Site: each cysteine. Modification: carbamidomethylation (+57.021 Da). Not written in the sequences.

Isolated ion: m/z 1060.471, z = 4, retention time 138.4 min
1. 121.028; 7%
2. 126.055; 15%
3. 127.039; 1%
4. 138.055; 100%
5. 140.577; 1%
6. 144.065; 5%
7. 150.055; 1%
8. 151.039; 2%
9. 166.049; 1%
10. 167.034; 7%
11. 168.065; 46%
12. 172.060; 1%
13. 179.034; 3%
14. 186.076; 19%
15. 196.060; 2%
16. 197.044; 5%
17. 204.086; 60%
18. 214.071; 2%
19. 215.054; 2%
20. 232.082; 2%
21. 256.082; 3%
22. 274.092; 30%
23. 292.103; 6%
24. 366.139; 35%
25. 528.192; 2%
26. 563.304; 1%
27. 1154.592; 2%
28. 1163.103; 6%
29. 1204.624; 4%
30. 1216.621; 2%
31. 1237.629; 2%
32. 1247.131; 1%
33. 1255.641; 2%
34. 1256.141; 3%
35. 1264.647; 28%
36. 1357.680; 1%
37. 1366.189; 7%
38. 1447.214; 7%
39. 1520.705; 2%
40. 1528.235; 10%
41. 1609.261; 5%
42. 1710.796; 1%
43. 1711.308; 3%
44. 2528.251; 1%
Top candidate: unidentified
Neutral mass: 4237.855 Da

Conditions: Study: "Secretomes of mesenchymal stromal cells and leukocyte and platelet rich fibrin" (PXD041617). organism=Homo sapiens. Recorded for this sample: material: L-PRF conditioned medium; extract: conditioned medium, 3 kDa ultrafiltration. Cleaved with trypsin. Fragmentation: HCD; instrument: LTQ Orbitrap Elite.